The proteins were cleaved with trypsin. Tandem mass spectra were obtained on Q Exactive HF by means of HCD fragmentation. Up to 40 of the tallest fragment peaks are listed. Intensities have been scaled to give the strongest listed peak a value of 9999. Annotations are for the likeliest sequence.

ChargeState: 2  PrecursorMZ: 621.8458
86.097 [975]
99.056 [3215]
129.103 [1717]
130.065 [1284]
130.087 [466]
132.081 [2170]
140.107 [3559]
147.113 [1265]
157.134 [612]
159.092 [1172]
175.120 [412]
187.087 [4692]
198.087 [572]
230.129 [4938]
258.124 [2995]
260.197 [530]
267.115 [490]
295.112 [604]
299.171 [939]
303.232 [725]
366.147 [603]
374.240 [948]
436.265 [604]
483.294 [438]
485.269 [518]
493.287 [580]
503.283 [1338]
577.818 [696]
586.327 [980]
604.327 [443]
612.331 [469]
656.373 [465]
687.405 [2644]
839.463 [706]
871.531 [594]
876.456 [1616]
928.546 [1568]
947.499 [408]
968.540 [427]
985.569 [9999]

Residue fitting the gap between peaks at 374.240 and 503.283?
The residue matching the gap of 129.043 is glutamate (E), residue mass 129.043.

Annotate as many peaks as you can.
y1 +K at 147.11, y2 +L at 260.20, y3 +N at 374.24, y4 +E at 503.28, y5 +K[+56.0262] at 687.41, y6 +K[+56.0262] at 871.53, y6^2+ at 436.27, y7 +G at 928.55, y8 +G at 985.57, y8^2+ at 493.29, y9^2+ +W at 586.33, b2 +AW at 258.12, y1-H2O at 129.10, y1-NH3 at 130.09, y4-H2O at 485.27, y8-NH3 at 968.54, y9-NH3^2+ at 577.82, a2 at 230.13, internal-GGK[+56.0262] at 299.17, internal-GGK[+56.0262]K[+56.0262] at 483.29, internal-K[+56.0262]K[+56.0262]EN at 612.33, imm L/I at 86.10, imm W at 159.09

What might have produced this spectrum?
  AWGGK[+56.0262]K[+56.0262]ENLK, 90%

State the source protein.
Fructose-bisphosphate aldolase A (ALDOA, P04075), residues 313 to 322.

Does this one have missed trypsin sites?
No site was missed.